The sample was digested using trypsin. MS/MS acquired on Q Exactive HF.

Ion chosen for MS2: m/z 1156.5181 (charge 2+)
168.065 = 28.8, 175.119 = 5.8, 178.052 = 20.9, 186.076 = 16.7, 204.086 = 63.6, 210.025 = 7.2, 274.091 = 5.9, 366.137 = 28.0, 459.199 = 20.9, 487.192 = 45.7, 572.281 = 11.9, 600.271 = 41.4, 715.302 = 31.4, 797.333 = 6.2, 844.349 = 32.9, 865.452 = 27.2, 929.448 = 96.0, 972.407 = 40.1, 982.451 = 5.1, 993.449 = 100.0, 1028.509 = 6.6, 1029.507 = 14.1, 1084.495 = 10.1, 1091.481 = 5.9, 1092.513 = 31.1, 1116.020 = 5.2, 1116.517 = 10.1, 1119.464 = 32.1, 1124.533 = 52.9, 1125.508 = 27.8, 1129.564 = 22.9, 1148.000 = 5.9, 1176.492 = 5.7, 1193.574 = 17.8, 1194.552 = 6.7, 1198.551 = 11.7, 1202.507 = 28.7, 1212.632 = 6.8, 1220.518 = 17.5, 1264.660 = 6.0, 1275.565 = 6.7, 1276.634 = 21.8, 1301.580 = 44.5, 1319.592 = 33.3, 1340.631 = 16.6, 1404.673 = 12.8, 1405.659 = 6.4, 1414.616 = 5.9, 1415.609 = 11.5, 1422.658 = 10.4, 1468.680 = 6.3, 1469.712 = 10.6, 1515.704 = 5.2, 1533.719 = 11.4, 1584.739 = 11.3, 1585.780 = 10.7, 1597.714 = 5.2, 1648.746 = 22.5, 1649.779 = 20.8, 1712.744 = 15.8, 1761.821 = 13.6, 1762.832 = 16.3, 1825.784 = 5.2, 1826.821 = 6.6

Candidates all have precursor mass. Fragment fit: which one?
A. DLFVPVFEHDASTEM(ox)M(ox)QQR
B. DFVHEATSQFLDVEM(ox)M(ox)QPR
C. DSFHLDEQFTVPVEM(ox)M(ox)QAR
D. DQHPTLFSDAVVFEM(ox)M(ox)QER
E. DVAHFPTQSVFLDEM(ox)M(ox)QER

Candidate C, DSFHLDEQFTVPVEM(ox)M(ox)QAR.

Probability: 99%
Labelled peaks: y1 = 175.119, a4 = 459.199, b4 = 487.192, a5 = 572.281, b5 = 600.271, b6 = 715.302, y6 = 797.333, b7 = 844.349, y8-CH4SO = 929.448, b8 = 972.407, y8 = 993.449, y9-CH4SO = 1028.509, a9 = 1091.481, y9 = 1092.513, b9 = 1119.464, y10-CH4SO = 1129.564, parent-NH3²⁺ = 1148.000, y10 = 1193.574, b10-H2O = 1202.507, b10 = 1220.518, y11-CH4SO = 1276.634, b11-H2O = 1301.580, b11 = 1319.592, y11 = 1340.631, y12 = 1468.680, b13 = 1515.704, y13 = 1597.714, y14 = 1712.744